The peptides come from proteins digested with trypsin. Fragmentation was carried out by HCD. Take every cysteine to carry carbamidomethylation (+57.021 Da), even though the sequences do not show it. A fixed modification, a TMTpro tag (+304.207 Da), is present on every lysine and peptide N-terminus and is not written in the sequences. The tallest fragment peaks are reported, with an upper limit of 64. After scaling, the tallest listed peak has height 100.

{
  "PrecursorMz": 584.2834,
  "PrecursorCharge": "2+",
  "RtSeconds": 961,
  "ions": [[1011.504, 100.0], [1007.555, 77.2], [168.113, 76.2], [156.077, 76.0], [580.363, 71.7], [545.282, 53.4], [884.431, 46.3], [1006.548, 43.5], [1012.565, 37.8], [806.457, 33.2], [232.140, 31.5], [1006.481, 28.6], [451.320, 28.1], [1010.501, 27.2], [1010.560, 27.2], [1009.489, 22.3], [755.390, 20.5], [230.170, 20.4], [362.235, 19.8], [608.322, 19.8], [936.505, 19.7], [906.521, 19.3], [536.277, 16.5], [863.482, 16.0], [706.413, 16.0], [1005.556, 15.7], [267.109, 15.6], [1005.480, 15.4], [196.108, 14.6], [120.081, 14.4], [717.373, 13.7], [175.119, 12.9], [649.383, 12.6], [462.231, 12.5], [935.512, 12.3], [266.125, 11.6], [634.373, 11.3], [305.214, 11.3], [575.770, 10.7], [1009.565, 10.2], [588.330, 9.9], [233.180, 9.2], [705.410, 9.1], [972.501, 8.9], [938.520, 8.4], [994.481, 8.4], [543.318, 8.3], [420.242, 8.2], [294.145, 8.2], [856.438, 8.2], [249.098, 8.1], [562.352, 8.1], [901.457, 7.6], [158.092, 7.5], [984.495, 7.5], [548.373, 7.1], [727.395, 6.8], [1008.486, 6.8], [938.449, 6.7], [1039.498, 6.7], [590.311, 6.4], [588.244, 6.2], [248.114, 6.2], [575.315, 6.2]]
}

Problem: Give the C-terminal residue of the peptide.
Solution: Histidine, symbol H.

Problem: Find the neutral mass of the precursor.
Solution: First m/z − 1.00728, then × 2: 1166.552 Da.

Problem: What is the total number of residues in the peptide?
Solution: Residues: 7.

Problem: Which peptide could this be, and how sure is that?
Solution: DTSFEQH (probable, 95%)

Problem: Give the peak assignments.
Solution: 156.077 y_1; 420.242 b_1; 608.322 b_3; 755.390 b_4; 884.431 b_5; 266.125 y_2-H2O; 267.109 y_2-NH3; 590.311 b_3-H2O; 994.481 b_6-H2O; 727.395 a_4; 856.438 a_5; 575.770 precursor-NH3++; 120.081 immonium F; 305.214 intact tag